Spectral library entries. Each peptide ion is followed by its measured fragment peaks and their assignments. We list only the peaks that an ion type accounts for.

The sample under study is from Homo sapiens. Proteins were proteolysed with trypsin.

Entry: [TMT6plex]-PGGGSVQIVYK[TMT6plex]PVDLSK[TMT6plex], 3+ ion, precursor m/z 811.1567
• 230.170;100 (whole tag)
• 887.537;55 (y6+)
• 576.390;49 (y3+)
• 773.463;38 (y5-NH3+)
• 772.962;24 (b11++)
• 929.038;22 (b14++ M+1)
• 463.307;20 (y2+)
• 376.275;19 (y1+)
• 691.419;16 (y4+)
• 925.528;15 (b8+)
• 928.535;12 (b14++)
• 1024.594;12 (b9+)
• 656.391;11 (a6+)
• 623.401;8 (y7++ M+1)
• 1187.661;7 (b10+)
• 684.388;6 (b6+)
• 790.485;6 (y5+)
• 897.533;6 (a8+)
• 622.900;5 (y7++)
• 312.154;5 (internal PVD)
• 753.967;4 (y9++)
• 704.431;4 (y8++)
• 1244.785;3 (y7+)
ID confidence: 99%

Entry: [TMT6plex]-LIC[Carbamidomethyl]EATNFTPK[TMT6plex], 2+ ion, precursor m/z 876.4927
• 473.327;100 (y2+)
• 230.170;100 (whole tag)
• 343.254;50 (b1+)
• 315.258;31 (a1+)
• 745.410;25 (b4+)
• 376.275;24 (y1+)
• 456.337;21 (b2+)
• 1031.535;16 (b7+)
• 816.447;15 (b5+)
• 574.375;12 (y3+)
• 616.368;11 (b3+)
• 717.411;11 (a4+)
• 917.495;10 (b6+)
• 1178.601;8 (b8+)
• 1279.643;7 (b9+)
• 721.443;7 (y4+)
• 120.081;7 (immonium F)
• 428.342;6 (a2+)
• 1013.525;5 (b7-H2O+)
• 835.485;5 (y5+)
• 588.374;4 (a3+)
• 936.534;4 (y6+)
• 1003.539;4 (a7+)
• 1007.560;4 (y7+)
• 867.980;3 (precursor-NH3++)
• 1296.637;3 (y9+)
• 290.079;3 (internal C[Carbamidomethyl]E)
• 788.451;3 (a5+)
• 403.163;2 (internal IC[Carbamidomethyl]E)
• 1150.607;2 (a8+)
• 216.098;2 (internal TN)
ID confidence: 99%

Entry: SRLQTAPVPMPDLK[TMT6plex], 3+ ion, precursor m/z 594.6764
• 701.438;100 (y4+)
• 825.492;94 (a8+)
• 489.359;93 (y2+)
• 853.487;52 (b8+)
• 376.275;49 (y1+)
• 604.385;47 (y3+)
• 657.366;36 (b6+)
• 351.223;35 (y4++)
• 201.105;32 (internal PM-CO)
• 230.170;25 (whole tag)
• 213.087;24 (internal PD)
• 1053.585;20 (a10+)
• 169.133;13 (internal PV-CO)
• 185.092;13 (internal PD-CO)
• 629.372;12 (a6+)
• 229.100;12 (internal PM)
• 929.531;10 (y6+)
• 754.419;9 (b7+)
• 320.181;9 (b6-H2O++)
• 586.330;9 (b5+)
• 377.713;8 (b7++)
• 568.319;7 (b5-H2O+)
• 832.479;6 (y5+)
• 368.708;5 (b7-H2O++)
• 227.113;5 (b2-NH3+)
• 485.281;5 (b4+)
• 329.187;5 (b6++)
• 197.128;5 (internal PV)
• 1081.580;4 (b10+)
• 639.356;4 (b6-H2O+)
• 558.334;4 (a5+)
• 326.170;4 (internal PDL)
• 284.663;4 (b5-H2O++)
• 244.140;3 (b2+)
• 640.340;3 (b6-NH3+)
• 340.197;3 (b3-NH3+)
• 342.217;2 (y4-H2O++)
• 242.149;2 (internal LQ)
• 416.743;2 (y5++)
• 586.375;2 (y3-H2O+)
ID confidence: 99%